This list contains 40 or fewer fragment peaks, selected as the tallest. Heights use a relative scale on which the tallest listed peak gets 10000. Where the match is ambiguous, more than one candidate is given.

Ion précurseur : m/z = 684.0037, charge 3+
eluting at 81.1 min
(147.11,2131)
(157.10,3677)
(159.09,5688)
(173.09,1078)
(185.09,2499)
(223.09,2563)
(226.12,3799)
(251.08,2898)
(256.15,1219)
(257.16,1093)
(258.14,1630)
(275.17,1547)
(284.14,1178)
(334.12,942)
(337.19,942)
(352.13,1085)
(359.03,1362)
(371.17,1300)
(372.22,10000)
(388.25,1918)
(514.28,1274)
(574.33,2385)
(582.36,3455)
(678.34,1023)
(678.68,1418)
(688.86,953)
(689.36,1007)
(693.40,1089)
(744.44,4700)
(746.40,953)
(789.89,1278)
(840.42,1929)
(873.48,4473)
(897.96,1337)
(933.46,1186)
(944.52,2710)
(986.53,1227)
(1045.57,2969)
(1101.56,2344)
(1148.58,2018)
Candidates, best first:
* SPWTSDFKDFQEPLPQK, 99%
Modifications: none; Monoisotopic mass: 2048.9844 Da; Precursor error: +2.4 ppm; Intensity explained: 57%; Bonds covered: 10 of 16
Peak labels: y1 (147.11), a2 (157.10), imm W (159.09), b2 (185.09), internal PQ (226.12), internal PW-CO (256.15), y2-H2O (257.16), y2-NH3 (258.14), y2 (275.17), internal PW (284.14), b3 (371.17), y3 (372.22), y5 (582.36), y11++ (688.86), y11++ isotope (689.36), y6-H2O (693.40), y13++ (789.89), y14++ (840.42), y15++ (933.46), y8 (986.53), y9 (1101.56)

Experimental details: The sample originates from Rattus norvegicus. The proteins had been digested by trypsin. Instrument: Q Exactive, HCD.